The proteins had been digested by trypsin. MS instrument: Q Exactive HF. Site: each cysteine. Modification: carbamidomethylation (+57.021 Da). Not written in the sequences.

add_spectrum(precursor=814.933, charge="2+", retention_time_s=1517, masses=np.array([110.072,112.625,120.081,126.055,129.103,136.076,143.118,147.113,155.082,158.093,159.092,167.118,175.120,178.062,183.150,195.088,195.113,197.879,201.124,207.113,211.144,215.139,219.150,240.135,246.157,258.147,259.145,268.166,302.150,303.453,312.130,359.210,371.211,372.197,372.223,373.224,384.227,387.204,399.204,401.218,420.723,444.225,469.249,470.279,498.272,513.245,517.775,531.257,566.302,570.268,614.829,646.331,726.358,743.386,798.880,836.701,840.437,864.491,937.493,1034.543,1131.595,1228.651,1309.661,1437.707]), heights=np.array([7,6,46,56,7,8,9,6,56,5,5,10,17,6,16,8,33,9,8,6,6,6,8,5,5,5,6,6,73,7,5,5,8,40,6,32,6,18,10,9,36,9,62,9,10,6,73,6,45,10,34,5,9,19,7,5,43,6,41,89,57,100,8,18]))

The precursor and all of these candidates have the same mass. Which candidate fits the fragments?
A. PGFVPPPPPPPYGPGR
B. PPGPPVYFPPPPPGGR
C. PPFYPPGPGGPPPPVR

Option A.

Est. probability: 0.99
Peaks accounted for: 120.081 Imm-F; 136.076 Imm-Y; 155.082 b2; 158.093 y1-NH3; 167.118 int. PP-CO; 175.120 y1; 195.113 int. PP; 302.150 b3; 373.224 a4; 401.218 b4; 420.723 y8^2; 469.249 y9^2; 470.279 a5; 498.272 b5; 517.775 y10^2; 566.302 y11^2; 614.829 y12^2; 646.331 y6; 726.358 y7-NH3; 743.386 y7; 840.437 y8; 937.493 y9; 1034.543 y10; 1131.595 y11; 1228.651 y12